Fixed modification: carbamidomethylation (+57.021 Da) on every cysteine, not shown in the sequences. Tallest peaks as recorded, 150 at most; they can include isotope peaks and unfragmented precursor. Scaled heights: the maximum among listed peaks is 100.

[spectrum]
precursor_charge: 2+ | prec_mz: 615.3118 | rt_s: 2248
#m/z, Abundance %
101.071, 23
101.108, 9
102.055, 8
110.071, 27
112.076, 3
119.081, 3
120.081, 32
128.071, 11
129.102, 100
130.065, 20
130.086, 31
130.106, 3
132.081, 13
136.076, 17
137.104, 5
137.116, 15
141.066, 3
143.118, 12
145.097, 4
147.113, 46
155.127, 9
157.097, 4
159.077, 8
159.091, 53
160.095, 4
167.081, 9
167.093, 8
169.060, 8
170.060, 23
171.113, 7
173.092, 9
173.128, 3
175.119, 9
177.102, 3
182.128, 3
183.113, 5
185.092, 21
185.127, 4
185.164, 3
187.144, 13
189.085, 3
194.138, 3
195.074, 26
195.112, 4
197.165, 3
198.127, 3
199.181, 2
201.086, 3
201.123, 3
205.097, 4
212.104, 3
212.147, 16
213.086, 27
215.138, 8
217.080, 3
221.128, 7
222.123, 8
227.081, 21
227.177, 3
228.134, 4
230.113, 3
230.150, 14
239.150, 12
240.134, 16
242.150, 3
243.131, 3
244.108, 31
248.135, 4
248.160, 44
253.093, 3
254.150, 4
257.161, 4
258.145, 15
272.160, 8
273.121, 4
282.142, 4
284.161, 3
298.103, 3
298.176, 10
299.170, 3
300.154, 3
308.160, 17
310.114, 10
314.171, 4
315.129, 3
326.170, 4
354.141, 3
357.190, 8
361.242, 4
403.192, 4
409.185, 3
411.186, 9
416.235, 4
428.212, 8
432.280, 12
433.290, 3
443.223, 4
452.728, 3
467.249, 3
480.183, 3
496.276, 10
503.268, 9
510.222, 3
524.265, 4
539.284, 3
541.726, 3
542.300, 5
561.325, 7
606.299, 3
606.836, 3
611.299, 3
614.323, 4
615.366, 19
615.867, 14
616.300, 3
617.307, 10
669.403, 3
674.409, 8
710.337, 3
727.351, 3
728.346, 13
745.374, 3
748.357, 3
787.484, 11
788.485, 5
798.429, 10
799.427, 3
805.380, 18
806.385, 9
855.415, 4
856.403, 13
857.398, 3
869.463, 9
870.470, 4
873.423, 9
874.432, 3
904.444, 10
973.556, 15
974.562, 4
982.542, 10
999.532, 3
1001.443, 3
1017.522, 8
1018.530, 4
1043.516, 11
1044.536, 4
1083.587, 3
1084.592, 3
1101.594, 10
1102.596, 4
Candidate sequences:
  WGIQQNSGFGK[Label:13C(6)15N(2)] [0.99]
Chemical formula: C49[13C]6H80N14[15N]2O16 | Calculated mass: 1228.6080 Da | Intensity explained: 22% | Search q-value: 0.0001 | Taxon: Homo sapiens | Residues whose order the peaks leave open: G8-F9
Labelled peaks: 101.071 (immonium Q); 120.081 (immonium F); 137.116 (y1-H2O); 155.127 (y1); 159.091 (immonium W); 160.095 (immonium W isotope); 194.138 (y2-H2O); 212.147 (y2); 243.131 (y5-H2O²⁺); 244.108 (b2); 300.154 (y6-H2O²⁺); 357.190 (b3); 416.235 (y4); 428.212 (y8-H2O²⁺); 503.268 (y5); 606.299 (prec-H2O²⁺); 617.307 (y6); 727.351 (b6); 728.346 (y7-NH3); 745.374 (y7); 855.415 (y8-H2O); 856.403 (y8-NH3); 873.423 (y8); 874.432 (y8 isotope); 1001.443 (b9-NH3); 1043.516 (y10)

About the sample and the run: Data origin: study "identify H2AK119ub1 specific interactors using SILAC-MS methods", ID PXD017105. Species sampled: Homo sapiens. Recorded for this sample: strain: HEK293T; material: nuclear extract pull-down; extract: mononucleosome pull-down, in-gel digest; bait: H2AK119ub1 mononucleosome and unmodified H2A mononucleosome mixed. Protease: trypsin. Setup: Q Exactive, HCD.